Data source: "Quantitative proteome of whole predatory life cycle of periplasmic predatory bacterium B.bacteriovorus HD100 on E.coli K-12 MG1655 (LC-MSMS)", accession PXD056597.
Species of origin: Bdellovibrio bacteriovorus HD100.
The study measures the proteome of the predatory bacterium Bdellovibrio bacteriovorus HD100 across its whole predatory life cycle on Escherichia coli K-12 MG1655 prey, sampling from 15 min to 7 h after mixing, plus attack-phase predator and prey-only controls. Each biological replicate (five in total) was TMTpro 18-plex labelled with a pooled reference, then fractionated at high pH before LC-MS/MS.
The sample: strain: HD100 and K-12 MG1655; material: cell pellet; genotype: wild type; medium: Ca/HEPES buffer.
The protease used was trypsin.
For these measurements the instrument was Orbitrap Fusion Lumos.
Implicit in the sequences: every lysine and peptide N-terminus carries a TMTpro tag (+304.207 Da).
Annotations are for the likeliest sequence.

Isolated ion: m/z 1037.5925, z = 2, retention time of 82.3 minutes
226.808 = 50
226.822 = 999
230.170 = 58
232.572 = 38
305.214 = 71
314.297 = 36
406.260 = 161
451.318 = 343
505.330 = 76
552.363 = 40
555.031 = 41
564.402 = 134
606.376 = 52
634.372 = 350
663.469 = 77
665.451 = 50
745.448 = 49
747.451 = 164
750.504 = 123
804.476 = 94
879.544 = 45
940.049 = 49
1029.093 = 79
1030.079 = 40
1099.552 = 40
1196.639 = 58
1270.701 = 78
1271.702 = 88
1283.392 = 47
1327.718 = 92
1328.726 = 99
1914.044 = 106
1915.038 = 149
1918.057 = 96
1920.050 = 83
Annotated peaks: [(305.21, "whole tag"), (406.26, "b1+"), (451.32, "y1+"), (505.33, "b2+"), (564.40, "y2+"), (606.38, "a3+"), (634.37, "b3+"), (663.47, "y3+"), (747.45, "b4+"), (750.50, "y4+"), (804.48, "b5+"), (879.54, "y5+"), (1270.70, "y8+"), (1271.70, "y8+ 13C"), (1327.72, "y9+"), (1328.73, "y9+ 13C")]
Top hit: TVEIGPMYESVLK
Reliability: confident, 99%
Theoretical neutral mass: 2073.1677 Da | Explained intensity: 49% | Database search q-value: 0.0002 | Protein's organism: Bdellovibrio bacteriovorus